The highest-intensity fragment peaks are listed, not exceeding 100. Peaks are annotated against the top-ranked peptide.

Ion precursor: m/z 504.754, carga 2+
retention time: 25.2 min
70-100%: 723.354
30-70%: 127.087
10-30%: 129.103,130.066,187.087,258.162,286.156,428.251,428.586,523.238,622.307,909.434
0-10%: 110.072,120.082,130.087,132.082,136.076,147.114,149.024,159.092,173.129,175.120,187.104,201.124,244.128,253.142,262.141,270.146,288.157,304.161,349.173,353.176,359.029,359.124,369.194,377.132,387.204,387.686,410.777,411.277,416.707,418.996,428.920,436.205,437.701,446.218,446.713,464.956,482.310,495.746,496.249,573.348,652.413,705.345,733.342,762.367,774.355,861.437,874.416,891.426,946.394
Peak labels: 147.114 = y1+ +K; 262.141 = y2+ +D; 349.173 = y3+ +S; 436.205 = y4+ +S; 523.238 = y5+ +S; 622.307 = y6+ +V; 723.354 = y7+ +T; 909.434 = y8+ +W; 286.156 = b2+ +VW; 387.204 = b3+ +T; 129.103 = y1-H2O+; 130.087 = y1-NH3+; 244.128 = y2-H2O+; 705.345 = y7-H2O+; 353.176 = y7-H2O++; 891.426 = y8-H2O+; 446.218 = y8-H2O++; 369.194 = b3-H2O+; 258.162 = a2+; 495.746 = parent-H2O++; 173.129 = internal TV-CO; 201.124 = internal TV; 270.146 = internal TVS-H2O; 288.157 = internal TVS; 377.132 = internal SSSD; 159.092 = imm(W)
Suggested sequence: VWTVSSSDK
Match probability: 99%
PTMs: none
Monoisotopic mass: 1007.4924 Da
Explained intensity: 65%
Backbone bonds with an ion: 8 of 8
Protein: Ankyrin repeat domain-containing protein 55 (ANKRD55, Q3KP44)
Measured neutral mass: 1007.493 Da
Order taken from the database: none

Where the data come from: The sample comes from Homo sapiens. The enzyme used for digestion was trypsin. Fragmented using HCD.